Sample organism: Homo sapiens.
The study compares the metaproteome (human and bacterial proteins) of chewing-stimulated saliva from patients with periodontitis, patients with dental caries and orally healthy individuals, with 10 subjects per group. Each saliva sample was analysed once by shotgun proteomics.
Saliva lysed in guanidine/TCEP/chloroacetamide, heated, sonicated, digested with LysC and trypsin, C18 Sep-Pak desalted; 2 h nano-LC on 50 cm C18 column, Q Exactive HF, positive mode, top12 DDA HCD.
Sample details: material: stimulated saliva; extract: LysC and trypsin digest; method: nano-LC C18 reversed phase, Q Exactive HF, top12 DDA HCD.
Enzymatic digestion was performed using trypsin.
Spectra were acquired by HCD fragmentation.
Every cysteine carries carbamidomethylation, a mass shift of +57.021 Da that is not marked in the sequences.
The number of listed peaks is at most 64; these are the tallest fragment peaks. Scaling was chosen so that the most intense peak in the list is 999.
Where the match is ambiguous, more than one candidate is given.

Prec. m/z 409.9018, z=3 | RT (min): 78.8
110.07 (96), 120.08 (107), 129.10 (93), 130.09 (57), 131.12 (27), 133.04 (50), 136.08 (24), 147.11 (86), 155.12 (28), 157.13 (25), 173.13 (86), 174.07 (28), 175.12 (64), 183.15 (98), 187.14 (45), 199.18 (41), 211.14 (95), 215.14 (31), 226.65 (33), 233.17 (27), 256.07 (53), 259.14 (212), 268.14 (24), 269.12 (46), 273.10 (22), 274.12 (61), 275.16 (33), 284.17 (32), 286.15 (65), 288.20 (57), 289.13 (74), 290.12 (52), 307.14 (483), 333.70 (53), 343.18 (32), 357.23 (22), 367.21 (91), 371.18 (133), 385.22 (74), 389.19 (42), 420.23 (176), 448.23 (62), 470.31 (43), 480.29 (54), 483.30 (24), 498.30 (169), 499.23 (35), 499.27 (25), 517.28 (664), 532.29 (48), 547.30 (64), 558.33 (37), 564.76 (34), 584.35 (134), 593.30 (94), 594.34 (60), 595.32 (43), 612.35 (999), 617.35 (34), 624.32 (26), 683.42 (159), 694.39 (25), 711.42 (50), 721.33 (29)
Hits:
* ERVLNVPLCK: 99%
Calculated monoisotopic mass: 1226.6805 Da
Explained intensity: 76%
Bonds covered: 8 of 9
From protein: Folate receptor alpha (FOLR1, P15328)
Location: 127-136
Protein's organism: Homo sapiens
Fragment ions:
110.07 96 none
120.08 107 none
129.10 93 y1-H2O
130.09 57 y1-NH3
131.12 27 none
133.04 50 imm. C(cam)
136.08 24 none
147.11 86 y1
155.12 28 none
157.13 25 none
173.13 86 none
174.07 28 none
175.12 64 none
183.15 98 int. PL-CO
187.14 45 none
199.18 41 none
211.14 95 int. PL
215.14 31 none
226.65 33 none
233.17 27 none
256.07 53 none
259.14 212 y4^2
268.14 24 b2-H2O
269.12 46 b2-NH3
273.10 22 none
274.12 61 int. LC
275.16 33 none
284.17 32 none
286.15 65 b2
288.20 57 none
289.13 74 y2-H2O
290.12 52 y2-NH3
307.14 483 y2
333.70 53 none
343.18 32 none
357.23 22 a3
367.21 91 b3-H2O
371.18 133 int. PLC
385.22 74 b3
389.19 42 none
420.23 176 y3
448.23 62 none
470.31 43 a4
480.29 54 b4-H2O
483.30 24 int. RVLN
498.30 169 b4
499.23 35 none
499.27 25 y4-H2O
517.28 664 y4
532.29 48 b9-H2O^2
547.30 64 none
558.33 37 none
564.76 34 none
584.35 134 a5
593.30 94 none
594.34 60 b5-H2O
595.32 43 b5-NH3
612.35 999 b5
617.35 34 none
624.32 26 none
683.42 159 a6
694.39 25 b6-NH3
711.42 50 b6
721.33 29 none